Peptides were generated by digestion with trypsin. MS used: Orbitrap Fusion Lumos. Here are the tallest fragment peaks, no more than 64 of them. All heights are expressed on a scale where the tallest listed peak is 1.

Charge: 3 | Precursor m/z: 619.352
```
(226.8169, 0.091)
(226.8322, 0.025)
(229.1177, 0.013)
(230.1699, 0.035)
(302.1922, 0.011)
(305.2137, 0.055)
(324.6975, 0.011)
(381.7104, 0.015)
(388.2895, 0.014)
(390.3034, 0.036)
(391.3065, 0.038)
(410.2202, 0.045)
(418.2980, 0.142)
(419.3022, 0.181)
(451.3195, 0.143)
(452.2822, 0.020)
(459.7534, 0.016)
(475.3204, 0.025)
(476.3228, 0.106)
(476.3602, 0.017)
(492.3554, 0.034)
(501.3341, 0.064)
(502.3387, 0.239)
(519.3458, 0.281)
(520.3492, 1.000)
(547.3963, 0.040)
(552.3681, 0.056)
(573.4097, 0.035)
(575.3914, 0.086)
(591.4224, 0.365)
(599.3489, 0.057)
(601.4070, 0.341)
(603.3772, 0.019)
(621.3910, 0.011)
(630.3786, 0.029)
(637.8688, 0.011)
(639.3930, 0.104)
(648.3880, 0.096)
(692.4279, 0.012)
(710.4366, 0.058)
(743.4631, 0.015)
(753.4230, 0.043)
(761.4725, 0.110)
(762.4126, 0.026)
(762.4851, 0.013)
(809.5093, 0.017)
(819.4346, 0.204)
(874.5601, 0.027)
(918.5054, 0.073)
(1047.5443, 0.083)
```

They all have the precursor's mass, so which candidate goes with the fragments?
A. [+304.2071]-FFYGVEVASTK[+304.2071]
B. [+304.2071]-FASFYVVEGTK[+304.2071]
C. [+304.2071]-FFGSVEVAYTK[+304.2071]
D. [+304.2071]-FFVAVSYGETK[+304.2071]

The answer is A, [+304.2071]-FFYGVEVASTK[+304.2071].

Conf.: 99%
Assigned peaks: {"451.3195": "y1+", "552.3681": "y2+", "639.3930": "y3+", "710.4366": "y4+", "809.5093": "y5+", "452.2822": "b1+", "599.3489": "b2+", "762.4126": "b3+", "819.4346": "b4+", "918.5054": "b5+", "1047.5443": "b6+", "621.3910": "y3-H2O+", "692.4279": "y4-H2O+", "305.2137": "tag ion"}